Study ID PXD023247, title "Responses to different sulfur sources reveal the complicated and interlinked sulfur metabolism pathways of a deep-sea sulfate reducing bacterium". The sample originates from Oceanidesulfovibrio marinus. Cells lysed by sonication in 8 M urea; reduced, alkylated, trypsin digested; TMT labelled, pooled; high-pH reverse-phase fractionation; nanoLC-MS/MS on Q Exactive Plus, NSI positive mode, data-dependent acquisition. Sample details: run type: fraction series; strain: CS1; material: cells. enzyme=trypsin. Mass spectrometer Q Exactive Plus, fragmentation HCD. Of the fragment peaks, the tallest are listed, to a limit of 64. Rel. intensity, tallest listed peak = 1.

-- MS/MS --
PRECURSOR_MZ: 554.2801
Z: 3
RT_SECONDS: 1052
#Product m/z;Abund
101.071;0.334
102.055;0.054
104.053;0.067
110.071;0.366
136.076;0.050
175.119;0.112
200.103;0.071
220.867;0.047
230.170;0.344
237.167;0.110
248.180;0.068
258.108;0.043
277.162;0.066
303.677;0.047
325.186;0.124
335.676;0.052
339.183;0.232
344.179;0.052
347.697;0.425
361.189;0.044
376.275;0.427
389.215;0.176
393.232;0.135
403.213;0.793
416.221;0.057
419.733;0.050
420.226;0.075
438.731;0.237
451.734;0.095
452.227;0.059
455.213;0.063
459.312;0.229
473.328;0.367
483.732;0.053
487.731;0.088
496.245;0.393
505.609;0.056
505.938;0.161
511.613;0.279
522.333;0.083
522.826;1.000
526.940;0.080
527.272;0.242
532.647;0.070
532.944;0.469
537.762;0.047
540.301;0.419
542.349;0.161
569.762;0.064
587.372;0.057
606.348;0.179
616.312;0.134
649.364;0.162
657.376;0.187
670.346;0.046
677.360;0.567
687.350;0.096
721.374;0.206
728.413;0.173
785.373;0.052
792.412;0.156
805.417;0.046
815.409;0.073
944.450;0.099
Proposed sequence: [TMT6plex]-YFHQADM[Oxidation]M[Oxidation]K[TMT6plex] (99%)
Chemical formula: C68[13C]8H115N15[15N]2O20S2; Calculated mass: 1659.8155 Da; Precursor mass error: +1.8 ppm; Intensity explained: 55%; Backbone bonds with an ion: 8 of 8; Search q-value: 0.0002; Neutral mass: 1659.818 Da
Fragment assignments: Q immonium (101.071) | M immonium (104.053) | H immonium (110.071) | Y immonium (136.076) | whole tag (230.170) | y3-CH4SO++ (303.677) | y3++ (335.676) | b3++ (339.183) | y1 (376.275) | b1 (393.232) | b4++ (403.213) | b5++ (438.731) | y2-CH4SO (459.312) | y6-H2O++ (483.732) | b6-NH3++ (487.731) | b6++ (496.245) | prec-CH4SO+++ (532.944) | b2 (540.301) | b7++ (569.762) | y3-CH4SO (606.348) | a3 (649.364) | y3 (670.346) | b3 (677.360) | y4-CH4SO (721.374) | y4 (785.373) | y5-CH4SO (792.412) | b4 (805.417)